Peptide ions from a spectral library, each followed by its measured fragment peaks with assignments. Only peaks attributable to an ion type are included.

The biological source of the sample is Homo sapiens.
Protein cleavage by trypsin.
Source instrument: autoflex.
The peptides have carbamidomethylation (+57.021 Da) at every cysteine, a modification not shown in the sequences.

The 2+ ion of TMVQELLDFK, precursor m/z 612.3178
m=1122.573 i=7 <y9>; m=991.545 i=100 <y8>; m=892.478 i=88 <y7>; m=875.447 i=20 <y7-17>
m=874.462 i=15 <y7-18>; m=764.416 i=43 <y6>; m=746.399 i=6 <y6-18>; m=702.352 i=5 <b6>
m=635.372 i=21 <y5>; m=603.318 i=5 <precursor-18^2>; m=522.290 i=22 <y4>; m=496.273 i=9 <y8^2>
m=460.223 i=4 <b4>; m=409.201 i=16 <y3>; m=357.176 i=7 <internal-VQE>; m=332.165 i=11 <b3>
m=258.108 i=8 <internal-QE>
Confidence: 99%

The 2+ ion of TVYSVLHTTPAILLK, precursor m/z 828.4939
m=1283.715 i=17 <b12>; m=1171.621 i=19 <b11 M+1>; m=1170.611 i=15 <b11>; m=1002.518 i=10 <b9>
m=993.610 i=100 <y9>; m=901.489 i=10 <b8>; m=856.546 i=64 <y8>; m=819.982 i=44 <precursor-17^2>
m=819.486 i=24 <precursor-18^2>; m=800.431 i=12 <b7>; m=755.508 i=24 <y7>; m=728.431 i=46 <y13^2>
m=698.886 i=18 <b13^2>; m=663.364 i=21 <b6>; m=654.459 i=46 <y6>; m=646.905 i=21 <y12^2>
m=645.356 i=9 <b6-18>; m=586.308 i=11 <b11^2 M+1>; m=585.804 i=11 <b11^2>; m=550.283 i=30 <b5>
m=532.274 i=54 <b5-18>; m=488.294 i=12 <y9-18^2>; m=486.361 i=11 <y4>; m=451.220 i=21 <b4>
m=433.204 i=31 <b4-18>; m=373.279 i=60 <y3>; m=364.182 i=22 <b3>; m=260.195 i=11 <y2>
Confidence: 99%

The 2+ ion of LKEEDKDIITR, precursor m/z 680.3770
m=1246.667 i=12 <y10>; m=1118.569 i=99 <y9>; m=1101.547 i=12 <y9-17>; m=989.526 i=100 <y8>
m=860.476 i=31 <y7>; m=841.401 i=14 <b7-17>; m=745.450 i=35 <y6>; m=743.399 i=11 <b6>
m=671.872 i=23 <precursor-17^2>; m=623.830 i=74 <y10^2>; m=617.365 i=29 <y5>; m=550.780 i=39 <y9-18^2>
m=502.328 i=14 <y4>; m=387.187 i=30 <internal-KEE>
Confidence: 99%